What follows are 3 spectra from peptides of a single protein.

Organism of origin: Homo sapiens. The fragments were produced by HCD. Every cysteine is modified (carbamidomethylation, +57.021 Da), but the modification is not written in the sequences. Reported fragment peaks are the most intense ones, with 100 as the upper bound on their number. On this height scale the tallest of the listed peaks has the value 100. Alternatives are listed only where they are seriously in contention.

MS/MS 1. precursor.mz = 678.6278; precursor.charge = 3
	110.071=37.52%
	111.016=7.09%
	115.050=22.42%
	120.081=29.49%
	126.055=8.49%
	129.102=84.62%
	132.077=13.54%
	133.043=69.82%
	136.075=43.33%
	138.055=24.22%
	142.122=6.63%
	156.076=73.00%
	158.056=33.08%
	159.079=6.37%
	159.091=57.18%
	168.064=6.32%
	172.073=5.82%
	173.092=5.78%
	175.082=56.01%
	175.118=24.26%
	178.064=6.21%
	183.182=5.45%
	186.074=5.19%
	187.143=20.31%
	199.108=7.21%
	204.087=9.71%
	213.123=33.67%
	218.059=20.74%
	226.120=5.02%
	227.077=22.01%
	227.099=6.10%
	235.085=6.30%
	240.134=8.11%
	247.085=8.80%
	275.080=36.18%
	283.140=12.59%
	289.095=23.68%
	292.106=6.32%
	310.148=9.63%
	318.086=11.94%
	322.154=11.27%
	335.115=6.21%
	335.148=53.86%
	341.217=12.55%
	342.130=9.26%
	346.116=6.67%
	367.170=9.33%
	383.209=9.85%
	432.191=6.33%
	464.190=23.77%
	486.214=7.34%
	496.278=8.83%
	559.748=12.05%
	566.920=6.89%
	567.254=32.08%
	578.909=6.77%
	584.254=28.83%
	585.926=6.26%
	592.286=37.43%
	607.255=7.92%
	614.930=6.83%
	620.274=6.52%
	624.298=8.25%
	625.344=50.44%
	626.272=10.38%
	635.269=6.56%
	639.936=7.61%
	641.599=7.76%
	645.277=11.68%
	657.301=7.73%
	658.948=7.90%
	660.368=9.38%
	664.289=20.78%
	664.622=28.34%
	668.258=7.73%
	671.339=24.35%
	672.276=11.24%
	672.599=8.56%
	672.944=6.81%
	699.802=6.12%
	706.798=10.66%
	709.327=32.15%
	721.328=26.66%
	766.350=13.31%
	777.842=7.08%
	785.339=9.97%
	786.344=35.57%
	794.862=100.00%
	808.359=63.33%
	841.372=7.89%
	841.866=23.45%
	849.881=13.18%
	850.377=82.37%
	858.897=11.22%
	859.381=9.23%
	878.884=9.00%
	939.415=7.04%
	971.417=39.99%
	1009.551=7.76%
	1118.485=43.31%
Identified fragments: 175.118 y1 +R | 335.148 y2 +C | 464.190 y3 +E | 592.286 y4 +K | 721.328 y5 +E | 808.359 y6 +S | 971.417 y7 +Y | 486.214 y7 2+ | 1118.485 y8 +F | 559.748 y8 2+ | 709.327 y11 2+ +GNK | 766.350 y12 2+ +N | 794.862 y13 2+ +G | 858.897 y14 2+ +Q | 626.272 y15 3+ +C | 645.277 y16 3+ +G | 158.056 b2 +[Carbamyl]-GG | 318.086 b3 +C | 786.344 y13-NH3 2+ | 849.881 y14-H2O 2+ | 850.377 y14-NH3 2+ | 672.944 precursor-NH3 3+ | 346.116 internal-GCQ | 120.081 immonium F | 133.043 immonium C(cam) | 136.075 immonium Y
Proposed sequence: [Carbamyl]-GGCQGNGNKFYSEKECR (fairly high)

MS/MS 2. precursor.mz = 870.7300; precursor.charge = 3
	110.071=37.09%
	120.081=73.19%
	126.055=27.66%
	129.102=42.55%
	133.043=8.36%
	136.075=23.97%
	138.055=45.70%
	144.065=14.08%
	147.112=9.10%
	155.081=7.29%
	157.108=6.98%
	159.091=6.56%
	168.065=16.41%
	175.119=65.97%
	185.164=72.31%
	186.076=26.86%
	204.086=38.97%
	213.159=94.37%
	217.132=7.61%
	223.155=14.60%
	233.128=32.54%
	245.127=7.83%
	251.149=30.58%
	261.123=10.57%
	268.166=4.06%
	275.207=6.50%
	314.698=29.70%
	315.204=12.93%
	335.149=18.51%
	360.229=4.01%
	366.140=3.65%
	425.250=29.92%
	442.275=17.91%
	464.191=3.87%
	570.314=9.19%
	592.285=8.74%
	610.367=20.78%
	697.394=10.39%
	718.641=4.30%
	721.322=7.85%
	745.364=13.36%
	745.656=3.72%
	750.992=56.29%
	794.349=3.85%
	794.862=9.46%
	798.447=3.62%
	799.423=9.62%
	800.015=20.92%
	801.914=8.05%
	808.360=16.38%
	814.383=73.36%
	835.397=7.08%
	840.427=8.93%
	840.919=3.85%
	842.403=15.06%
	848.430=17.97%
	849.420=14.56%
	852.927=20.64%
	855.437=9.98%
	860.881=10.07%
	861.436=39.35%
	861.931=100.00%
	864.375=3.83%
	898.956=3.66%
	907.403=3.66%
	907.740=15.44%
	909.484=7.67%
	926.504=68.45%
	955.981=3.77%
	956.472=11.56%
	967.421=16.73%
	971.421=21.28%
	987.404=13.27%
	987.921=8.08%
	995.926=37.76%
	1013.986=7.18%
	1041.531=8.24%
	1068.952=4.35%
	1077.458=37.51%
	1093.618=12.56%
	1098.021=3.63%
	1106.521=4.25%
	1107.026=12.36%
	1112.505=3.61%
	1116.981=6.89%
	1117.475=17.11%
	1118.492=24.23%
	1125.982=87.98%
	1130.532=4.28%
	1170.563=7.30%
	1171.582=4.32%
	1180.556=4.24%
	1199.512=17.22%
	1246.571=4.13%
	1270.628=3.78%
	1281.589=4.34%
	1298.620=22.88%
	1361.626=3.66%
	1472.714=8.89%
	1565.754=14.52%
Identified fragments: 175.119 y1 +R | 335.149 y2 +C | 464.191 y3 +E | 592.285 y4 +K | 721.322 y5 +E | 808.360 y6 +S | 971.421 y7 +Y | 1118.492 y8 +F | 794.862 y13 2+ | 967.421 y16 2+ +GCQ | 995.926 y17 2+ +G | 1077.458 y18 2+ +Y | 1125.982 y19 2+ +P | 750.992 y19 3+ | 1199.512 y20 2+ +F | 800.015 y20 3+ | 213.159 b2 +VL | 360.229 b3 +F | 157.108 y1-H2O | 987.404 y17-NH3 2+ | 1068.952 y18-NH3 2+ | 1116.981 y19-H2O 2+ | 1117.475 y19-NH3 2+ | 185.164 a2 | 120.081 immonium F | 133.043 immonium C(cam) | 136.075 immonium Y
Proposed sequence: VLFPYGGCQGNGNKFYSEKECR (high)

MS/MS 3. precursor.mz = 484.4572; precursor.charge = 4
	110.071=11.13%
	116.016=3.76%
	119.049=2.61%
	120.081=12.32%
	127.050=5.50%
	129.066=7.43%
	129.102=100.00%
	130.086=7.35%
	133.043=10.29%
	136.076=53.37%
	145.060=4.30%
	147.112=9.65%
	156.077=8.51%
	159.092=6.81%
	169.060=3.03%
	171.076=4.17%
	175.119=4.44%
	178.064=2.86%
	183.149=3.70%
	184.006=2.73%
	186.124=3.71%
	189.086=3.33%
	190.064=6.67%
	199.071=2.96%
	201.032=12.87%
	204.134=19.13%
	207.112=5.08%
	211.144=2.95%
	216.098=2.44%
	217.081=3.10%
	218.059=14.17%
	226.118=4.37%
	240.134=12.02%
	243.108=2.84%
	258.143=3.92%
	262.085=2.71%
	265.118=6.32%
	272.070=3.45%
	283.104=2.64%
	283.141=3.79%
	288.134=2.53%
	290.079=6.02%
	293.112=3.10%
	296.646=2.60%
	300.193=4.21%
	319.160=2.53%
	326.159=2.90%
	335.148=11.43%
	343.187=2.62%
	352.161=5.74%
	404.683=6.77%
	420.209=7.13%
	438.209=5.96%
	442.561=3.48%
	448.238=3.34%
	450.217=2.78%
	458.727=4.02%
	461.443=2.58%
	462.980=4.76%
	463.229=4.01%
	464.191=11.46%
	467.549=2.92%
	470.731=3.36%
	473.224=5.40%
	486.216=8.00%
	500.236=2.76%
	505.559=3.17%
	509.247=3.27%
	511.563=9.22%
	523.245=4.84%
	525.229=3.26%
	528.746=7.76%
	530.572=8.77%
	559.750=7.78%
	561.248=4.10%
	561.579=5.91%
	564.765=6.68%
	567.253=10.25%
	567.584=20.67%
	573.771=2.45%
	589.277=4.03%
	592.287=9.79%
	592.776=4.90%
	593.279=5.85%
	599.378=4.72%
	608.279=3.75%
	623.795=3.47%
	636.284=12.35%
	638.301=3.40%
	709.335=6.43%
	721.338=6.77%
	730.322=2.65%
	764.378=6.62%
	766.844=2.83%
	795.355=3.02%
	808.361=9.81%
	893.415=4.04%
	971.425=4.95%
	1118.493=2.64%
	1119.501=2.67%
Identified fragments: 175.119 y1 +R | 335.148 y2 +C | 464.191 y3 +E | 592.287 y4 +K | 296.646 y4 2+ | 808.361 y6 +SE | 404.683 y6 2+ | 971.425 y7 +Y | 486.216 y7 2+ | 1118.493 y8 +F | 559.750 y8 2+ | 623.795 y9 2+ +K | 709.335 y11 2+ +GN | 473.224 y11 3+ | 766.844 y12 2+ +N[Deamidated] | 511.563 y12 3+ | 795.355 y13 2+ +G | 530.572 y13 3+ | 218.059 b2 +GC | 288.134 y4-NH3 2+ | 352.161 y5-H2O 2+ | 190.064 a2 | 120.081 immonium F | 133.043 immonium C(cam) | 136.076 immonium Y | 1119.501 y8 isotope
Proposed sequence: GCQGN[Deamidated]GNKFYSEKECR (fairly high)

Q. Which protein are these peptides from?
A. Protein AMBP (AMBP, P02760).

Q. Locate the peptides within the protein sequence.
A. VLFPYGGCQGNGNKFYSEKECR (313-334), GGCQGNGNKFYSEKECR (318-334), GCQGNGNKFYSEKECR (319-334).

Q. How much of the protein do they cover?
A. covered=22; length=352 residues; coverage=6%